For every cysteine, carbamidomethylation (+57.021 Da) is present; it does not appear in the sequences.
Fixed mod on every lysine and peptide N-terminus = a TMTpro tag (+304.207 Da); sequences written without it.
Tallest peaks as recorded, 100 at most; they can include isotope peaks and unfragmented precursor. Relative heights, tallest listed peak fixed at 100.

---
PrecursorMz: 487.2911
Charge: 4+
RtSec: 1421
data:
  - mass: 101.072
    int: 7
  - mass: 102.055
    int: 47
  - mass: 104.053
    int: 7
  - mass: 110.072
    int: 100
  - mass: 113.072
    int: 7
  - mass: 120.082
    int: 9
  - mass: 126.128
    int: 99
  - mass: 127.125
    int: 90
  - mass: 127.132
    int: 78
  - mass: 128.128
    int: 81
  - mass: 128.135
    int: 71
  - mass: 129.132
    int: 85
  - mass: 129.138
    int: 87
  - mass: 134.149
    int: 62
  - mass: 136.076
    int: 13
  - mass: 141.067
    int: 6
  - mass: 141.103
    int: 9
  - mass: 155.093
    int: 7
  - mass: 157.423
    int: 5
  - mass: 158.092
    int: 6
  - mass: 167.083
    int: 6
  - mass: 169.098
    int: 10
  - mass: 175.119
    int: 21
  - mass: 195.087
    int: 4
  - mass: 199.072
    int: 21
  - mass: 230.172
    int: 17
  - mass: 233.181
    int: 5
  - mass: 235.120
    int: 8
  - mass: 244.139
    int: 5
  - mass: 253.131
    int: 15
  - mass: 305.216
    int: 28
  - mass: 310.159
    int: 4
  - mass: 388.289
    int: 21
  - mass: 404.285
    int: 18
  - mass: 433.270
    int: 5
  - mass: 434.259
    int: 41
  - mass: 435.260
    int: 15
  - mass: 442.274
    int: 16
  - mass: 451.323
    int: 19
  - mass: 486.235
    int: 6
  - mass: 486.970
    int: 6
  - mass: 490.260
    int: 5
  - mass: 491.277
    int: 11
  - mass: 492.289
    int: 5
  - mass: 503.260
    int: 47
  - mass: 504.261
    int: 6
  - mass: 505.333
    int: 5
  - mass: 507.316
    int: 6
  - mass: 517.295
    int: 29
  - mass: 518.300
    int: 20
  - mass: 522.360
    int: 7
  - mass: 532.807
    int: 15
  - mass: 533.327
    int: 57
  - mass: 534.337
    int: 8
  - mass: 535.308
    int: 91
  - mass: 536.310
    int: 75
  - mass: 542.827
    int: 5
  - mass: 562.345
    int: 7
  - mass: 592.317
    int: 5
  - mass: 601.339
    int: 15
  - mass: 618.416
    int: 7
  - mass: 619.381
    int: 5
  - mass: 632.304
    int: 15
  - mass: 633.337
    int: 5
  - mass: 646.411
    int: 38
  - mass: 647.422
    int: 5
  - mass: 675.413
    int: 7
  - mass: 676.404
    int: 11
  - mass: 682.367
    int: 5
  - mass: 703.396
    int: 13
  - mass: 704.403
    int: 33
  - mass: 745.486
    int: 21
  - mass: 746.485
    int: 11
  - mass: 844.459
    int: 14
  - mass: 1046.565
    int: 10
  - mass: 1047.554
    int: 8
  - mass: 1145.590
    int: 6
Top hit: VEIVHKEPSSGR, probability 99%
Modifications: only the fixed ones
Molecular formula: C73[13C]14H146N20[15N]4O25
Theoretical neutral mass: 1945.1242 Da
Precursor mass error: +5.7 ppm
Backbone bonds with an ion: 8 of 11
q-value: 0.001
Taxon: Mus musculus
Measured neutral mass: 1945.135 Da
Stretches of unproven order: P8-G11
Fragment matches:
- 102.055: Imm-E
- 110.072: Imm-H
- 126.128: tag reporter
- 127.125: tag reporter
- 127.132: tag reporter
- 128.128: tag reporter
- 128.135: tag reporter
- 129.132: tag reporter
- 129.138: tag reporter
- 134.149: tag reporter
- 158.092: y1-NH3
- 175.119: y1
- 305.216: intact tag
- 404.285: b1
- 503.260: y5
- 504.261: y5 isotope
- 505.333: a2
- 532.807: y7++
- 533.327: b2
- 601.339: y8++
- 618.416: a3
- 632.304: y6
- 646.411: b3
- 745.486: b4
- 746.485: b4 isotope

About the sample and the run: The sample material stems from Mus musculus. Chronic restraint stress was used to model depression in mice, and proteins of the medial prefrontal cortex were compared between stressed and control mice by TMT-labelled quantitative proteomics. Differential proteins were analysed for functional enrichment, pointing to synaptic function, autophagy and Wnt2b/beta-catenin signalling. Sample details: material: medial prefrontal cortex. Digestion: trypsin. What were the spectra measured on? Orbitrap Fusion Lumos.